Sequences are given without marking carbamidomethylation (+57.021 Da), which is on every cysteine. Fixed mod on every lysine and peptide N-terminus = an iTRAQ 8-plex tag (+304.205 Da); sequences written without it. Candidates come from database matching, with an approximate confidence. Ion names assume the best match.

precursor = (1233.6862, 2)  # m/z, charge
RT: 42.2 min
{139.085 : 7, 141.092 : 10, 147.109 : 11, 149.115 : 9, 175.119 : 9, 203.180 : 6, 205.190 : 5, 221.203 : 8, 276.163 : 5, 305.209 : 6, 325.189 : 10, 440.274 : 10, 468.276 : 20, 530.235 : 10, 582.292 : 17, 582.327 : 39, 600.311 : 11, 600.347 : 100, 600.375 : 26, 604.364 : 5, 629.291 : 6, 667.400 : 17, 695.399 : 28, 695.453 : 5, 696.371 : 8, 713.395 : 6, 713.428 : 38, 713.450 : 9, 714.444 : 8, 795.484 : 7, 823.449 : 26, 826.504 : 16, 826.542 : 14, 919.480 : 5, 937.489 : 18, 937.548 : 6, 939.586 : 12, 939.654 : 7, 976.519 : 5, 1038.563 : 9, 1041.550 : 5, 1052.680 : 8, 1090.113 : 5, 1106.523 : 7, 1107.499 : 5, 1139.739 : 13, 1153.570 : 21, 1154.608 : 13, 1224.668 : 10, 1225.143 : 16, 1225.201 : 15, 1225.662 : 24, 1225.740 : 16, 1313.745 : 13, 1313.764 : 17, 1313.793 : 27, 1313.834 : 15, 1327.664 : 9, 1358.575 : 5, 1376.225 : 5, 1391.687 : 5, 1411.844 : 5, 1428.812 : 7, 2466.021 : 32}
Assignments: {"175.119": "y1+", "276.163": "y2+", "600.347": "y5+", "713.428": "y6+", "826.504": "y7+", "939.586": "y8+", "1052.680": "y9+", "1313.793": "y12+", "1428.812": "y13+", "468.276": "b1+", "582.327": "b2+", "695.399": "b3+", "823.449": "b4+", "937.489": "b5+", "1038.563": "b6+", "1153.570": "b7+", "1327.664": "b9+", "919.480": "b5-H2O+", "440.274": "a1+", "667.400": "a3+", "1224.668": "p-H2O++", "1225.143": "p-NH3++", "325.189": "internal PQV"}
Candidate: YNIQNTDSSSLLIIPQVTR (99%)
Mods: only the fixed ones; Chemical formula: C101[13C]7H180N29[15N]O35; Precursor error: +5.9 ppm; Matched intensity: 53%; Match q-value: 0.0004; Species: Felis catus; Observed mass: 2465.358 Da

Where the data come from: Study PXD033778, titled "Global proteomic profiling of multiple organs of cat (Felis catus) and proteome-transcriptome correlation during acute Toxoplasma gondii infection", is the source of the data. Species: Felis catus. Conditions of this sample: time: 7 days post-infection. The protease here was trypsin. What were the spectra measured on? TripleTOF 5600.